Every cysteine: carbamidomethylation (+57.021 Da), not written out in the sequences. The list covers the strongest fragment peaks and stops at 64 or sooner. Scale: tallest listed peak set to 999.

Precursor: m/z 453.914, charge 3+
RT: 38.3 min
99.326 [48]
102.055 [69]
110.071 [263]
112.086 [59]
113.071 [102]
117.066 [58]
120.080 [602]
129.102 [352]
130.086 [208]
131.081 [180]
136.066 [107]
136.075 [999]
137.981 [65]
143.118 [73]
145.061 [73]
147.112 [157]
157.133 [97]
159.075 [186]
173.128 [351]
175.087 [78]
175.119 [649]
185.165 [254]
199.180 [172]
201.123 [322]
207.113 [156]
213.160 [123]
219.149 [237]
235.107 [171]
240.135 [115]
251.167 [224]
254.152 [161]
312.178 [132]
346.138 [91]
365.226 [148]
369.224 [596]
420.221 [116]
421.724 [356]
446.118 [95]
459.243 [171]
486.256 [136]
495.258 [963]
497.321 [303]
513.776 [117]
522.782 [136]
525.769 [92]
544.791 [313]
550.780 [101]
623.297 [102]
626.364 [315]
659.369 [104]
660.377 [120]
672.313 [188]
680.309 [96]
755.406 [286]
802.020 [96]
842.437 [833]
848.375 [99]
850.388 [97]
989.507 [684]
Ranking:
1. ASLVFSEEKPPR, 0.99
Mods: none
Monoisotopic mass: 1358.7194 Da
Explained intensity: 59%
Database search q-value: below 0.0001
From protein: Proteophosphoglycan PPG1 (PPG1, A0A125YQC7)
Protein positions: 491-502
Protein's organism: Toxoplasma gondii
Residues the ladder does not order: A1-S2, L3-V4
Fragment annotation:
  102.055 imm. E
  112.086 imm. R-NH3
  120.080 imm. F
  131.081 a2
  159.075 b2
  173.128 internal SL-CO
  175.119 y1
  185.165 internal LV-CO
  201.123 internal SL
  207.113 internal FS-CO
  213.160 internal LV
  235.107 internal FS
  254.152 b3-H2O
  369.224 y3
  421.724 y7^2+
  486.256 y8-H2O^2+
  495.258 y8^2+
  497.321 y4
  544.791 b10^2+
  626.364 y5
  755.406 y6
  842.437 y7
  989.507 y8

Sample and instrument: Biological source: Toxoplasma gondii ME49. Experimental condition: strain: ME49; extract: in-gel tryptic digest. Digested with trypsin. The peptides were measured on Orbitrap Eclipse.